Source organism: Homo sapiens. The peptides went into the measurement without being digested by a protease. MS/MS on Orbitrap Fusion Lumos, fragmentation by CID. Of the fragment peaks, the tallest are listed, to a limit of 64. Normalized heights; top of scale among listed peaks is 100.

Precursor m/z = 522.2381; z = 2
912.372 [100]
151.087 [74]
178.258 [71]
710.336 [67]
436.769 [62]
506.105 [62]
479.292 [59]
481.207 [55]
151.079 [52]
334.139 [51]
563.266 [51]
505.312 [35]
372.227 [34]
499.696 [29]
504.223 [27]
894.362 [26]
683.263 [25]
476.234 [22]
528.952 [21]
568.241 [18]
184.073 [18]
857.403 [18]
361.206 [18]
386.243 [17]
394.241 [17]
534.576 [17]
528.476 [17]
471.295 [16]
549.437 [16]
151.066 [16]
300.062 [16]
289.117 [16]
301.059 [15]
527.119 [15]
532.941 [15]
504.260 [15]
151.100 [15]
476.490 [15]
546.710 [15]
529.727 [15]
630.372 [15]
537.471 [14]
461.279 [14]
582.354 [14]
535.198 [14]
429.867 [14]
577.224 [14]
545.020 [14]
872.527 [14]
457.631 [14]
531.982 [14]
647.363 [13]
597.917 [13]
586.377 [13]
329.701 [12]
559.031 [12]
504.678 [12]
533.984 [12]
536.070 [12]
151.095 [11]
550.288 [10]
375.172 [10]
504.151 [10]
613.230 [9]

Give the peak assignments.
334.139  b(3)
361.206  y(3)
476.234  y(4)
481.207  b(4)
563.266  y(5)
568.241  b(5)
683.263  b(6)
710.336  y(6)
857.403  y(7)
894.362  b(8)-H2O
912.372  b(8)

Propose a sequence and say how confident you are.
DAFFSDTQI (almost certain, 99%)

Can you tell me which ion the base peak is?
The ion observed at m/z 912.372 is b(8). It represents the first 8 residues (DAFFSDTQ), charge 1+.

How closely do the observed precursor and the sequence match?
By calculation the m/z is 522.2376, which means an error of +0.9 ppm.